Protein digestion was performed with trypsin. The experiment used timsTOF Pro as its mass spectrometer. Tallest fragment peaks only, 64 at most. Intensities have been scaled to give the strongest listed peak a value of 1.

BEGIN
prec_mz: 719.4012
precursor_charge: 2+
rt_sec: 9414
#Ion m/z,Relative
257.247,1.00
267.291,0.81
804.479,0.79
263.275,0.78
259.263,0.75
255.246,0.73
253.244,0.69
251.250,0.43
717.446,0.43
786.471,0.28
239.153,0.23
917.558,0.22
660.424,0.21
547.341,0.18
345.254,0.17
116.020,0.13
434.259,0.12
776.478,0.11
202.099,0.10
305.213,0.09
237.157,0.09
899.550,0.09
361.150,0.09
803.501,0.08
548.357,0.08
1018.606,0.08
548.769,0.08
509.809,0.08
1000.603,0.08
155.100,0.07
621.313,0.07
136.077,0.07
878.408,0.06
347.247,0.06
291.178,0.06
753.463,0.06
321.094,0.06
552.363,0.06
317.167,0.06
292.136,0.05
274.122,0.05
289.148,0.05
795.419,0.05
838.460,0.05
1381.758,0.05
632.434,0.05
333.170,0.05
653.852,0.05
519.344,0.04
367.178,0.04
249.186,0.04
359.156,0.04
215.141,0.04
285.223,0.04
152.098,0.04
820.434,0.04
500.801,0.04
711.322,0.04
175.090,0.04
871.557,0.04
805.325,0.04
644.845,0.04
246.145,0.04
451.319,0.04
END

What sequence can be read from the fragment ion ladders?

The precursor's neutral mass is 1436.788 Da, given m/z 719.4012 and charge 2+.

Beginning at a proton (1.007), read the b ions from the N-terminus:
b1 434.259: +433.252 = E with the terminal +304.21
b2 547.341: +113.082 = L/I
b3 660.424: +113.083 = L/I
b4 717.446: +57.022 = G
b5 804.479: +87.033 = S
b6 917.558: +113.079 = L/I
b7 1018.606: +101.048 = T
Whole peptide (MH+, less water) minus the last b ion: 401.18 = a stretch of undetermined residues

Reading, N- to C-terminus: [TMTpro]-ELLGSLT[gap 401.18] (unresolved stretches are given as masses). Mass does not tell L from I, so L stands for either.

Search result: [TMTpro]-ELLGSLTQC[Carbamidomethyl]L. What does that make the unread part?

401.18: QC[Carbamidomethyl]L, 401.173 by calculation
The peptide's calculated mass is 1436.787 Da.

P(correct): 0.99
Peak identities: 292.136 (y2) | 434.259 (b1) | 547.341 (b2) | 660.424 (b3) | 717.446 (b4) | 804.479 (b5) | 917.558 (b6) | 1018.606 (b7) | 274.122 (y2-H2O) | 786.471 (b5-H2O) | 899.550 (b6-H2O) | 1000.603 (b7-H2O) | 519.344 (a2) | 632.434 (a3) | 776.478 (a5) | 305.213 (cleaved tag)